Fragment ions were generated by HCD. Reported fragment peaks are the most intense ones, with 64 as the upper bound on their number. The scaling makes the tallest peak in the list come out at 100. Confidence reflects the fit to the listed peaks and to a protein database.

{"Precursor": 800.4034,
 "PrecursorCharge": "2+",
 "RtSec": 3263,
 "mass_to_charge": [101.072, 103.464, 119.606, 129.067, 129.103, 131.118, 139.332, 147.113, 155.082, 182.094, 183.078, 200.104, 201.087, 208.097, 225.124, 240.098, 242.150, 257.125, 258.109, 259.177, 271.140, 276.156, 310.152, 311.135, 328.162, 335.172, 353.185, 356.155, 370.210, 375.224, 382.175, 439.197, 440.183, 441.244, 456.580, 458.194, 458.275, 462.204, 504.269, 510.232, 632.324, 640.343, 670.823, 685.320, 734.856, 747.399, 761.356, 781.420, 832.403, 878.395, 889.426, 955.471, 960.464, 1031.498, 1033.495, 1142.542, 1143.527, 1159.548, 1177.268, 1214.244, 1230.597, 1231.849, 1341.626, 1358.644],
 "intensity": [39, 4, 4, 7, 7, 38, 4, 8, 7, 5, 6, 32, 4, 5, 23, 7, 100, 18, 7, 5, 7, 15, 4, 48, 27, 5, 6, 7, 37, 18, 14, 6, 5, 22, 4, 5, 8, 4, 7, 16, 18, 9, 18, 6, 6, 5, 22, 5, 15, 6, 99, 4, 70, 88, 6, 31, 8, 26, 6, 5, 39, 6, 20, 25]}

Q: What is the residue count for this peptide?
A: 15 residues in total.

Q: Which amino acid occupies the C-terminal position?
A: Residue: lysine (K).

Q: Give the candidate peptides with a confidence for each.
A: LQQAQAAGAEQEVEK (0.99)

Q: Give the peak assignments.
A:
101.072  imm Q
129.067  int. AG
129.103  y1-H2O
147.113  y1
183.078  int. AE-H2O
200.104  int. QA
201.087  int. AE
225.124  b2-NH3
240.098  int. EQ-H2O
242.150  b2
257.125  int. QQ
258.109  int. EQ
271.140  int. AQA
276.156  y2
328.162  int. QQA
353.185  b3-NH3
370.210  b3
375.224  y3
441.244  b4
504.269  y4
632.324  y5
640.343  b6
670.823  y13-H2O²⁺
734.856  y14-H2O²⁺
761.356  y6
832.403  y7
889.426  y8
960.464  y9
1031.498  y10
1142.542  y11-NH3
1159.548  y11
1230.597  y12
1341.626  y13-NH3
1358.644  y13

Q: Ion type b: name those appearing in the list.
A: b2, b3, b4 and b6.